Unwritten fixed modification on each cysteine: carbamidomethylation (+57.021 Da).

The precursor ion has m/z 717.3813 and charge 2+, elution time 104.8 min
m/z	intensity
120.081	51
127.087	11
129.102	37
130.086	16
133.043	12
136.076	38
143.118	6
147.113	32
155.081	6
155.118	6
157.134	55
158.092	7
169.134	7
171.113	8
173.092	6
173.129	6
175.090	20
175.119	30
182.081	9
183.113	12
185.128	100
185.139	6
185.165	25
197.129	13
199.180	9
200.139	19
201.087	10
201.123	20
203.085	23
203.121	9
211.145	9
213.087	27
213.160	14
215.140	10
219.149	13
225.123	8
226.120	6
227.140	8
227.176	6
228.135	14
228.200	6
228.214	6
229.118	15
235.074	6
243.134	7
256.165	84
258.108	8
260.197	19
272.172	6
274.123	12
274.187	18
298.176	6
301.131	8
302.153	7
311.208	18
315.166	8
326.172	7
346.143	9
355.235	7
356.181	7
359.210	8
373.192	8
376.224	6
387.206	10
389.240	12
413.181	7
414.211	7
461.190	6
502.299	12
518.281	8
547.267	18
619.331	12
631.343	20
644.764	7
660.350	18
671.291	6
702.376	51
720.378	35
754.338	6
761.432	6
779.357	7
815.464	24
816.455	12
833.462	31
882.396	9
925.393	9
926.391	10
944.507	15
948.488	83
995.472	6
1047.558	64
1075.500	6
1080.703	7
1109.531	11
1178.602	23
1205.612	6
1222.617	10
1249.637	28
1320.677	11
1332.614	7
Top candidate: LAAMVDITTEELK
Confidence: 0.99
Monoisotopic mass: 1432.7483 Da | Mass error: -0.2 ppm | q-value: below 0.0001 | Order not fixed by the main ion series: none
Annotation:
129.102  y1-H2O
130.086  y1-NH3
147.113  y1
157.134  a2
175.090  internal AM-CO
185.128  b2
197.129  internal IT-H2O
201.123  internal DI-CO
203.085  internal AM
215.140  internal IT
225.123  internal EL-H2O
229.118  internal DI
243.134  internal EL
256.165  b3
260.197  y2
274.123  internal AAM
302.153  internal AMV
346.143  internal MVD
359.210  a4
373.192  internal AAMV
387.206  b4
389.240  y3
461.190  internal TTEE
518.281  y4
619.331  y5
720.378  y6
833.462  y7
948.488  y8
1047.558  y9
1178.602  y10
1249.637  y11
1320.677  y12
Further peaks fit a co-eluting peptide: VFYHLPTGCQEIAEVEVR [z=3] - y1 175.119, y2 274.187, y4 502.299, b4 547.267, y5 631.343, b5 660.350, y6 702.376, y7 815.464, y8 944.507, b9 1075.500

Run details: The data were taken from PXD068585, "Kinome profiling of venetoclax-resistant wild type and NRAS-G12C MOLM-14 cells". Sample source (organism): Homo sapiens. Experimental condition: strain: MOLM-14; material: cells; genotype: NRAS G12C; extract: multiplexed kinase inhibitor bead enrichment. Protein digestion was performed with trypsin. Acquisition details: instrument Q Exactive HF, fragmentation HCD.